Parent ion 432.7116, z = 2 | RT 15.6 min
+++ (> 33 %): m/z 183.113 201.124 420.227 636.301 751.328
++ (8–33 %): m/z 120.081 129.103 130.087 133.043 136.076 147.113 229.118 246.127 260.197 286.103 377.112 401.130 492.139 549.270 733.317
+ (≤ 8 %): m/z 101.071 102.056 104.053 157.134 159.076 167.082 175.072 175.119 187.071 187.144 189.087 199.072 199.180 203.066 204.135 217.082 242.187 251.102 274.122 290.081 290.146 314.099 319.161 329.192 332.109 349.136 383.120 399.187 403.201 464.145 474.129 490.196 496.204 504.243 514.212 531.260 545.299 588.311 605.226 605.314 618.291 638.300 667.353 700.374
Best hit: LDSEC[+57.0215]LK [confident, 99%]
Modifications: carbamidomethylation on C5; Molecular formula: C35H61N9O14S; Precursor mass error: +3.2 ppm; Intensity explained: 74%; Bond coverage: 6 of 6; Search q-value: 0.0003; Source protein: Rootletin-like isoform X1 (LOC116290534, A0A6P8HCS5); Location: 1338-1344; Peptide ends: one end was not made by the enzyme; Order not fixed by the main ion series: none
Interpreted peaks:
102.06 immonium E
129.10 y1-H2O
130.09 y1-NH3
133.04 immonium C(cam)
147.11 y1
175.07 internal DS-CO
189.09 internal SE-CO
199.07 internal SE-H2O
201.12 a2
203.07 internal DS
217.08 internal SE
229.12 b2
242.19 y2-H2O
246.13 internal C[+57.0215]L-CO
260.20 y2
274.12 internal C[+57.0215]L
290.08 internal EC[+57.0215]
314.10 internal DSE-H2O
332.11 internal DSE
377.11 internal SEC[+57.0215]
403.20 y3-NH3
420.23 y3
490.20 internal SEC[+57.0215]L
492.14 internal DSEC[+57.0215]
531.26 y4-H2O
549.27 y4
605.23 b5
618.29 y5-H2O
636.30 y5
733.32 y6-H2O
751.33 y6

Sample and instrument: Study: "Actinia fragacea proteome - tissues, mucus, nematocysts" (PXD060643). The biological material was derived from Actinia fragacea. Sample details: extract: SDT buffer protein extract, trypsin digest. Proteins were digested with trypsin. MS instrument: Q Exactive HF | fragmentation: HCD.